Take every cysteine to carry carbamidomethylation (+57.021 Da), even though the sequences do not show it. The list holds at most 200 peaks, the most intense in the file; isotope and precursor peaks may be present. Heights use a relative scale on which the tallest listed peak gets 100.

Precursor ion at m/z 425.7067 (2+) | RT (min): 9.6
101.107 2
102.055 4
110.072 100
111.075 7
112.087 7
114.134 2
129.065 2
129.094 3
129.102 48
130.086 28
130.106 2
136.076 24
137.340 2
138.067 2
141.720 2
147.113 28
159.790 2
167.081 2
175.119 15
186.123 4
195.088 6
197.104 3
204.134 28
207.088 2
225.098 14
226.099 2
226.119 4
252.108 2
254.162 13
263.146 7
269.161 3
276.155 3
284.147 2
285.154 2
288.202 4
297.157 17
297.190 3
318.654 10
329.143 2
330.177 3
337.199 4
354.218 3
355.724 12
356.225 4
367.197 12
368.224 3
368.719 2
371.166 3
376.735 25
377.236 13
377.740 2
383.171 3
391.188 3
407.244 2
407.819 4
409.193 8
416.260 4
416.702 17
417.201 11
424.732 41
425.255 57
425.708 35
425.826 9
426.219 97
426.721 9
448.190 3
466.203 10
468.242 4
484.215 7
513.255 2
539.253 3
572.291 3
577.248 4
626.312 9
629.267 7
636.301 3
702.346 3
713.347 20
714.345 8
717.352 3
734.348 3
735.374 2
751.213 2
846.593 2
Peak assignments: 147.113 -> y1, 204.134 -> y2, 367.197 -> y3, 468.242 -> y4, 626.312 -> y6, 713.347 -> y7, 225.098 -> b2, 383.171 -> b4, 484.215 -> b5, 129.102 -> y1-18, 130.086 -> y1-17, 186.123 -> y2-18, 207.088 -> b2-18, 466.203 -> b5-18, 629.267 -> b6-18, 197.104 -> a2, 416.702 -> prec-18^2+, 425.708 -> prec^2+, 101.107 -> imm. K, 110.072 -> imm. H, 136.076 -> imm. Y, 111.075 -> imm. H M+1, 130.106 -> y1-18 M+1, 226.099 -> b2 M+1, 417.201 -> prec-18^2+ M+1, 714.345 -> y7 M+1
Best match: HSSATYGK
Assignment confidence: very strong
Next best: none
Molecular formula: C36H55N11O13
Monoisotopic mass: 849.3981 Da
Error: +0.9 ppm
Intensity explained: 48%
Taxon: Homo sapiens

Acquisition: Species of origin: Homo sapiens. Sample details: material: cell line; strain: DOV13. The proteins underwent trypsin digestion. Fragmentation method: HCD.